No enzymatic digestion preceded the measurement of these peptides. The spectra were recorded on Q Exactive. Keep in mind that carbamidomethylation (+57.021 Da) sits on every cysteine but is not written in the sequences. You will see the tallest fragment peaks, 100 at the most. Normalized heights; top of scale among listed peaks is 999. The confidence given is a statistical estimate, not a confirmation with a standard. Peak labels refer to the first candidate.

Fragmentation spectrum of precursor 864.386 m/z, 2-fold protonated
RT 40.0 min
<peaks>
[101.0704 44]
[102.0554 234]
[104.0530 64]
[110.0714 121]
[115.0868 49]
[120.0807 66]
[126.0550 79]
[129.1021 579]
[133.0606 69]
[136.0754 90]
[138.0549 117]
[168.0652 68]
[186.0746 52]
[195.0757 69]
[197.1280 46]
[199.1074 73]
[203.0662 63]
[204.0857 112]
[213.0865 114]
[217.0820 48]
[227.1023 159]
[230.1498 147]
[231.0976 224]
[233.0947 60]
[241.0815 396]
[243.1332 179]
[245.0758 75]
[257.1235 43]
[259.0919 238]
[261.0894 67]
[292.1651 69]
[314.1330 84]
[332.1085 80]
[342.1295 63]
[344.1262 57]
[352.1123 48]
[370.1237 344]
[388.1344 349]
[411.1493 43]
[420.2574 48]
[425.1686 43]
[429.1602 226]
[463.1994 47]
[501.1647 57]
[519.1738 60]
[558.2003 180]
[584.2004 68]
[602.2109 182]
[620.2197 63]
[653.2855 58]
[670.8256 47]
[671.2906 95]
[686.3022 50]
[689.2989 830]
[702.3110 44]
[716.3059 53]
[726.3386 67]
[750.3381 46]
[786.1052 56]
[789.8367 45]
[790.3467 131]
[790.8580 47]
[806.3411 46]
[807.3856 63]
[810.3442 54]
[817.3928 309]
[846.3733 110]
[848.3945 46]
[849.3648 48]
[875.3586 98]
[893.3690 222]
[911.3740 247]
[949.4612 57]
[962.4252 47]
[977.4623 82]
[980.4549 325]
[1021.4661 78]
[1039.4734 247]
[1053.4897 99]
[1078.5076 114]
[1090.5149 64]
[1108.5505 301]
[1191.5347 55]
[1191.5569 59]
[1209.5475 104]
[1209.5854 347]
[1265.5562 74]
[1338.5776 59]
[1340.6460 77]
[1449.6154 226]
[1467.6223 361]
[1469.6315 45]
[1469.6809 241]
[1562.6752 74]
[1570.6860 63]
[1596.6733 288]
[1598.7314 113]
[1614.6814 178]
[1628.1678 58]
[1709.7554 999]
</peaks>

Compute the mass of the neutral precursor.
With 1.00728 as the proton mass, (m/z − 1.00728) × 2 = 1726.757 Da.

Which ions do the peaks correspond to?
463.1994 y4, 689.2989 y6, 817.3928 y7, 980.4549 y8, 1108.5505 y9, 1209.5854 y10, 1340.6460 y11, 670.8256 y11^2, 1469.6809 y12, 1598.7314 y13, 259.0919 b2, 388.1344 b3, 519.1738 b4, 620.2197 b5, 911.3740 b7, 1039.4734 b8, 1265.5562 b10, 1467.6223 b12, 1596.6733 b13, 243.1332 y2-H2O, 671.2906 y6-H2O, 726.3386 y12-H2O^2, 790.8580 y13-H2O^2, 241.0815 b2-H2O, 370.1237 b3-H2O, 501.1647 b4-H2O, 602.2109 b5-H2O, 893.3690 b7-H2O, 1021.4661 b8-H2O, 1449.6154 b12-H2O, 789.8367 b13-H2O^2, 102.0554 a1, 231.0976 a2, 199.1074 internal PE-CO, 203.0662 internal SD, 217.0820 internal ES, 227.1023 internal PE, 230.1498 internal TK, 233.0947 internal MT, 245.0758 internal DE, 261.0894 internal EM, 292.1651 internal KY, 314.1330 internal PES, 332.1085 internal ESD, 420.2574 internal KYK, 429.1602 internal PESD, 558.2003 internal PESDE, 104.0530 M immonium, 136.0754 Y immonium

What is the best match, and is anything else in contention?
EEEMTKYKPESDEL (0.99)

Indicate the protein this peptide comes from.
Protein disulfide-isomerase (P4hb, P09103), residues 323 to 336.